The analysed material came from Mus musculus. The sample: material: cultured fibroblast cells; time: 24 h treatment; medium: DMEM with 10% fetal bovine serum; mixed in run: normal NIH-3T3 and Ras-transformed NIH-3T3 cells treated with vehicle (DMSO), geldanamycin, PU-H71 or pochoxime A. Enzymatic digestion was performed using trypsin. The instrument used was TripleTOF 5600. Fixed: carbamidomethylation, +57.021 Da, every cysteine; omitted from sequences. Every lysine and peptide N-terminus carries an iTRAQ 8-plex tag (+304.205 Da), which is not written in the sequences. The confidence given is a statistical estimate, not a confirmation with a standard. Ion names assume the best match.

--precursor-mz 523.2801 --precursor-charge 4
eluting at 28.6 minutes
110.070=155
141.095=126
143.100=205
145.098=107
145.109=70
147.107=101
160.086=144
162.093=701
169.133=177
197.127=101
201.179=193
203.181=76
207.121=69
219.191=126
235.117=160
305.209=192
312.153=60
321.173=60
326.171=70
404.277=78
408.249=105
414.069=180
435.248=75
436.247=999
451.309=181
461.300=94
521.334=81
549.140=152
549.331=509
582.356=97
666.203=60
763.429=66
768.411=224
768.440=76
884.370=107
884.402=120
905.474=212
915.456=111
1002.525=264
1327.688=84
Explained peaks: 436.247: b1, 549.331: b2, 1002.525: y6, 768.411: y4, 905.474: y5, 305.209: intact tag, 451.309: y1, 110.070: imm. H, 408.249: a1, 582.356: y2, 1327.688: y9, 521.334: a2, 763.429: b4, 312.153: int. VDP
Candidate sequences:
* MIVDPVEPHGEMK 0.90
Precursor error: -11.9 ppm | Backbone bonds with an ion: 8 of 12 | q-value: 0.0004 | Protein match: Transcription intermediary factor 1-beta (Trim28, Q62318) | Residues whose order the peaks leave open: V3-D4, P5-E7, G10-E11